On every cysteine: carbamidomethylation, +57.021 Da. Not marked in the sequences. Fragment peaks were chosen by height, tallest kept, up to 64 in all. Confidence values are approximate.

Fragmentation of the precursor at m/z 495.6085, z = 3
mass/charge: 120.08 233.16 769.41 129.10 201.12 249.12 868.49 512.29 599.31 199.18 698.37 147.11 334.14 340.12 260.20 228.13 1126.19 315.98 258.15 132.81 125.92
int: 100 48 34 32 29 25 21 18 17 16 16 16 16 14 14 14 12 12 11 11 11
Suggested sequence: IFEGAVVAVSHDIK, 99%
Elemental formula: C68H109N17O20; Theoretical neutral mass: 1483.8035 Da; Error: +0.1 ppm; Intensity explained: 73%; Bond coverage: 7 of 13; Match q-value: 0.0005; Species: Anncaliia algerae; Neutral mass: 1483.804 Da
Ion assignments: imm F = 120.08 | a2 = 233.16 | y7 = 769.41 | y1-H2O = 129.10 | y8 = 868.49 | y4 = 512.29 | y5 = 599.31 | y6 = 698.37 | y1 = 147.11 | internal FEG = 334.14 | y2 = 260.20 | internal GAV = 228.13 | internal AVS = 258.15

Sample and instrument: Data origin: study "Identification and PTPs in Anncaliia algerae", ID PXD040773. Material from Anncaliia algerae was analysed. Sample details: material: purified polar tubes from germinated spores; extract: sequential extract: 2.5% SDS, then 2.5% SDS with 100 mM DTT. The proteins had been digested by trypsin. For these measurements the instrument was Q Exactive HF and fragmentation was done by HCD.